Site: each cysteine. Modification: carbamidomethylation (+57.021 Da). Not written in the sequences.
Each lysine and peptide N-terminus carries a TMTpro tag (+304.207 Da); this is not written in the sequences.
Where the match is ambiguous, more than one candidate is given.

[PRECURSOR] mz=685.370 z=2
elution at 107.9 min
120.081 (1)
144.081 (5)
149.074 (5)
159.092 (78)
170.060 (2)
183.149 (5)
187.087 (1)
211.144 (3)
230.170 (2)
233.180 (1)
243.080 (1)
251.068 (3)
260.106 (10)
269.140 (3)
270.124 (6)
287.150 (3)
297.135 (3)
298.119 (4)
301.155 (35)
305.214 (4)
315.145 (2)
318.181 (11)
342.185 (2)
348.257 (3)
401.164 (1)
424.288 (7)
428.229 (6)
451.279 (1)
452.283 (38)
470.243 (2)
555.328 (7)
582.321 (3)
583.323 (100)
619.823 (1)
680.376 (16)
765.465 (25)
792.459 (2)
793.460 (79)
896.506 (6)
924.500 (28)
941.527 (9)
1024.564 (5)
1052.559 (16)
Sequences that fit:
- FMPIMQWL, probability 0.99
PTMs: only the fixed ones
Formula: C60[13C]7H101N11[15N]2O13S2
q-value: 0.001
Organism: Rattus norvegicus
Cleavage: one end was not made by the enzyme
Matched peaks:
mz,ion
120.081,immonium F
159.092,immonium W
183.149,internal PI-CO
211.144,internal PI
260.106,internal MQ
287.150,internal QW-CO
305.214,cleaved tag
315.145,internal QW
318.181,y2
342.185,internal MPI
424.288,a1
428.229,y3-H2O
452.283,b1
470.243,internal PIMQ
555.328,a2
583.323,b2
680.376,b3
765.465,a4
793.460,b4
896.506,a5
924.500,b5
1024.564,a6
1052.559,b6

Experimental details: The analysed material came from Rattus norvegicus. Sample details: material: hippocampus; time: aged (70 weeks old at start); tmt mix: ethanol gavage and water gavage rats; fraction: 2. The sample was digested using trypsin. The peptides were measured on Q Exactive HF.